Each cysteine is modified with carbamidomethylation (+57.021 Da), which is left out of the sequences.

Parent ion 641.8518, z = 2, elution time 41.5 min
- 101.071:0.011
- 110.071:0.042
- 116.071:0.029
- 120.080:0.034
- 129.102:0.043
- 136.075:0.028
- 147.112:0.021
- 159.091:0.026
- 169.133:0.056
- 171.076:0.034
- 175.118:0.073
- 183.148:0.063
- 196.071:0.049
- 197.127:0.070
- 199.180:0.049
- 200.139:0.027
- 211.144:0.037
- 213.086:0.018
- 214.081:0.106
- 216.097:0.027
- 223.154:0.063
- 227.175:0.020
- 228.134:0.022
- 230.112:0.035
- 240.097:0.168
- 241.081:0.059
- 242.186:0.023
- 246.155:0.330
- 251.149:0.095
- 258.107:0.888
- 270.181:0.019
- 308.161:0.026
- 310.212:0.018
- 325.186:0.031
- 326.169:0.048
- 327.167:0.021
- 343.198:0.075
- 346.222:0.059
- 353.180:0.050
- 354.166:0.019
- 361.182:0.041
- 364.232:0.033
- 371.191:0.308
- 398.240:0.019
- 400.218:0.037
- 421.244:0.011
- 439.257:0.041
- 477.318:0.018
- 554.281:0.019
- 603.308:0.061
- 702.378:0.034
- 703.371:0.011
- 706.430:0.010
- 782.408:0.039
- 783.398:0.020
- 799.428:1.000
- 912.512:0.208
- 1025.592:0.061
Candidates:
- [Acetyl]-TNIIPVIEDAR (0.80)
- [Acetyl]-TNIIPVLEDAR (0.15)
The sequence fits with Ile and with Leu.
Observed mass: 1281.689 Da
Interpreted peaks (top candidate):
m/z 116.071: a1
m/z 169.133: PV-CO internal
m/z 175.118: y1
m/z 183.148: IP-CO internal
m/z 197.127: PV internal
m/z 199.180: II-CO internal
m/z 200.139: NI-CO internal
m/z 211.144: IP internal
m/z 227.175: II internal
m/z 228.134: NI internal
m/z 230.112: a2
m/z 240.097: b2-H2O
m/z 241.081: b2-NH3
m/z 246.155: y2
m/z 258.107: b2
m/z 310.212: IPV internal
m/z 343.198: a3
m/z 353.180: b3-H2O
m/z 354.166: b3-NH3
m/z 361.182: y3
m/z 371.191: b3
m/z 400.218: y7^2
m/z 439.257: PVIE internal
m/z 554.281: PVIED internal
m/z 603.308: y5
m/z 702.378: y6
m/z 782.408: y7-NH3
m/z 799.428: y7
m/z 912.512: y8
m/z 1025.592: y9

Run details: Origin (species): Homo sapiens. Sample details: run type: fraction series; strain: HCCLM3; material: cells; health: hepatocellular carcinoma; method: Q Exactive, data-dependent LC-MS/MS. Fragmentation was done with HCD.